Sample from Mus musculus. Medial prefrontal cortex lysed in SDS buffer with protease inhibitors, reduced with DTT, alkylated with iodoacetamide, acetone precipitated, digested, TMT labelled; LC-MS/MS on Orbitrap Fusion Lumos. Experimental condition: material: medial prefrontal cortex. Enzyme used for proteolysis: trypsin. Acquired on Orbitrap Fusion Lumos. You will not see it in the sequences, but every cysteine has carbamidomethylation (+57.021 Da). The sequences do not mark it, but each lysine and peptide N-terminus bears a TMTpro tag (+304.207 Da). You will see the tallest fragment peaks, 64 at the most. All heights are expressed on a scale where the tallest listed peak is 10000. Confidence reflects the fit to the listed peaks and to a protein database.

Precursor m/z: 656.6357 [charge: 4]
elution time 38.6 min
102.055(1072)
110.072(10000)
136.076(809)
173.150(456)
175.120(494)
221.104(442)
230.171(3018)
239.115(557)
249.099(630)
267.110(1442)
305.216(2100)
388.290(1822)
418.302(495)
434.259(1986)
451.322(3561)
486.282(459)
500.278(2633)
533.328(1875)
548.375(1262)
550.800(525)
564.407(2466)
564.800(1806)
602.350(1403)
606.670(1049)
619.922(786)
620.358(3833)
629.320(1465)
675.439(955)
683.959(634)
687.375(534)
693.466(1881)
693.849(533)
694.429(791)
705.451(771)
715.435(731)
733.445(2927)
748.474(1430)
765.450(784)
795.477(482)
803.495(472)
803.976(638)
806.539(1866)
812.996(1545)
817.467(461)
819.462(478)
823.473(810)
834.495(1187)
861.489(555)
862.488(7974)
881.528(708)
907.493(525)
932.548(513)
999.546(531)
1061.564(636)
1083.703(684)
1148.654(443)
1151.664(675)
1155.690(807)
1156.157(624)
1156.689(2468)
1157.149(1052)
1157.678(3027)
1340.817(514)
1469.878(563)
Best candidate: EVSLEHEEQKLELK [high, 99%]
Mods: only the fixed ones | Calculated mass: 2622.5050 Da | Intensity explained: 68% | Cleavages seen: 12 of 13 | Source protein: Citron Rho-interacting kinase (Cit, P49025) | Organism: Mus musculus
Peaks accounted for: y1 +K 451.322 | y2 +L 564.407 | y4 +LE 806.539 | y5^2 +K 619.922 | y6^2 +Q 683.959 | y7^2 +E 748.474 | y8^2 +E 812.996 | y9^2 +H 881.528 | b1 +E 434.259 | b2 +V 533.328 | b3 +S 620.358 | b4 +L 733.445 | b5 +E 862.488 | b6 +H 999.546 | b6^2 500.278 | b7^2 +E 564.800 | b8^2 +E 629.320 | b10^3 +QK 606.670 | b12^3 +LE 687.375 | y3-H2O 675.439 | b3-H2O 602.350 | b4-H2O 715.435 | a4 705.451 | a5 834.495 | int EH-CO 239.115 | int EH-H2O 249.099 | int EH 267.110 | int EQKL 803.495 | int EEQK 819.462 | immonium E 102.055 | immonium H 110.072 | cleaved tag 305.216